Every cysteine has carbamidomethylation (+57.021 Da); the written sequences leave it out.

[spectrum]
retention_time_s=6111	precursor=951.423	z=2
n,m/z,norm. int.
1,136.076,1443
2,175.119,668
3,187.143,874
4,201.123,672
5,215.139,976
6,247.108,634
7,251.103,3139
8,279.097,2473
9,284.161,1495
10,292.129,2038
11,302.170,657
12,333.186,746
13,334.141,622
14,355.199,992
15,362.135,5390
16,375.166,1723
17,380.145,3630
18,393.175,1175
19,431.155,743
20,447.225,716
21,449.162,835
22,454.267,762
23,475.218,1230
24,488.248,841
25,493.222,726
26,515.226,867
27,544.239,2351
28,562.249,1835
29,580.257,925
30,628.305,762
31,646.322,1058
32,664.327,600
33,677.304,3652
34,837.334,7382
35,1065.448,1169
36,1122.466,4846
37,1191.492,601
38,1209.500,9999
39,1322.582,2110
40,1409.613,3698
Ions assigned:
175.119,y1+ +R
333.186,y3+ +AS
677.304,y6+ +PSC
837.334,y7+ +C
1065.448,y9+ +LD
1122.466,y10+ +G
1209.500,y11+ +S
279.097,b2+ +DY
380.145,b3+ +T
580.257,b5+ +LS
1322.582,b12+
1409.613,b13+ +S
1191.492,y11-H2O+
362.135,b3-H2O+
475.218,b4-H2O+
562.249,b5-H2O+
251.103,a2+
187.143,internal-TL-CO
201.123,internal-LS
215.139,internal-TL
284.161,internal-TLS-H2O
302.170,internal-TLS
136.076,imm. Y
Candidate peptides: {"DYTLSISGLDCPSCASR": 0.99}
Modified residues: only the fixed ones
Intensity explained: 77%
Bond coverage: 12 of 16
Observed mass: 1900.831 Da
Stretches of unproven order: D1-Y2, L4-S5, L9-D10, A15-S16

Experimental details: Sample species: Helicobacter cinaedi CCUG 18818 = ATCC BAA-847. Sample conditions: strain: ATCC BAA-847. Protease: trypsin. Which instrument? Q Exactive HF.